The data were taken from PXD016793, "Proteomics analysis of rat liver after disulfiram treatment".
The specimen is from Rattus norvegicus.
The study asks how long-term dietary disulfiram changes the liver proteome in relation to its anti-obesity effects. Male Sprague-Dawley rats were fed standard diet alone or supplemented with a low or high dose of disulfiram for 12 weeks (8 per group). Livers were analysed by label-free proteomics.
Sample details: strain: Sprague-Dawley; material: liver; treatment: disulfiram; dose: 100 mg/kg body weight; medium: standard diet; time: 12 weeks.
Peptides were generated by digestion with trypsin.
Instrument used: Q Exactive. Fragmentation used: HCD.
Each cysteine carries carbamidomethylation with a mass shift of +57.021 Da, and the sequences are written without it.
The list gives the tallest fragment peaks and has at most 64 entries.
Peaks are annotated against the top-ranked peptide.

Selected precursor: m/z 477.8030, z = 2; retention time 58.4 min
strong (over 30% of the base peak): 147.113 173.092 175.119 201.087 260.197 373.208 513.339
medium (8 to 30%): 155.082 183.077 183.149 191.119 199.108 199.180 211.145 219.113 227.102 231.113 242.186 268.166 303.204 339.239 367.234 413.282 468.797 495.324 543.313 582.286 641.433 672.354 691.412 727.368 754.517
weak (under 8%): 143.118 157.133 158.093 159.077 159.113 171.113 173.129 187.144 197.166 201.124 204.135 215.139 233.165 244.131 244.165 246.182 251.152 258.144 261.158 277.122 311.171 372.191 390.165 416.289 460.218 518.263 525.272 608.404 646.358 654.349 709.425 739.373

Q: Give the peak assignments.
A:
147.113 y1
246.182 y2
303.204 y3
416.289 y4
513.339 y5
641.433 y6
754.517 y7
413.282 y8++
201.087 b2
709.425 b7
183.077 b2-H2O
261.158 b5-H2O++
691.412 b7-H2O
173.092 a2
468.797 prec-H2O++
143.118 int. LG-CO
171.113 int. LG
183.149 int. PL-CO
211.145 int. PL
242.186 int. LK
268.166 int. PLG
339.239 int. LKP
367.234 int. PLGV

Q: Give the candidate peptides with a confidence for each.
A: EALKPLGVK
Confidence in the match: 0.99

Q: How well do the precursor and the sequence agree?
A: The expected m/z is 477.8028, making the error +0.5 ppm.

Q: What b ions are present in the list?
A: b2 and b7.